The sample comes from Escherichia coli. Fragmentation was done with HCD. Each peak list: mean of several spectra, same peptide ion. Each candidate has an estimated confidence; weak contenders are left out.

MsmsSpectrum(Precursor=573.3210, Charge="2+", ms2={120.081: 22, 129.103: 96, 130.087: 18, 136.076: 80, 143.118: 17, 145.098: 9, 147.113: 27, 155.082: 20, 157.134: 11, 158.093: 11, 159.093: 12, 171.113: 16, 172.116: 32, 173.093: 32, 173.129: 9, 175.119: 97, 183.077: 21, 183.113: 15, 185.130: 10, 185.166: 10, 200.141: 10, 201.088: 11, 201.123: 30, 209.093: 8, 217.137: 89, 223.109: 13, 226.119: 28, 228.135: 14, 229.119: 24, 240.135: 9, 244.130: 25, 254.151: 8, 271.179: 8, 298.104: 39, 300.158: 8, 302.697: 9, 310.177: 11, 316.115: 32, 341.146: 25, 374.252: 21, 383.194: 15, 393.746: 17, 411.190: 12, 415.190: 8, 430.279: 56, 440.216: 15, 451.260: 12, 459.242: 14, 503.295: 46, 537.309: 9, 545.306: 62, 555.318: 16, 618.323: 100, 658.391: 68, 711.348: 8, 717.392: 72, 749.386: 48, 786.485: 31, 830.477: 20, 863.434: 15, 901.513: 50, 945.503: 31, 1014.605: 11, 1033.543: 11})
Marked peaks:
158.093 y1-NH3
175.119 y1
217.137 a2
271.179 y2-NH3
300.158 internal-LDA
393.746 y7++
430.279 y4
451.260 y8++
545.306 y5
658.391 y6
786.485 y7
901.513 y8
1014.605 y9
Ranking:
  MLDKLDAALR (prob. 0.99)
Molecular formula: C49H88N14O15S; Theoretical neutral mass: 1144.6274 Da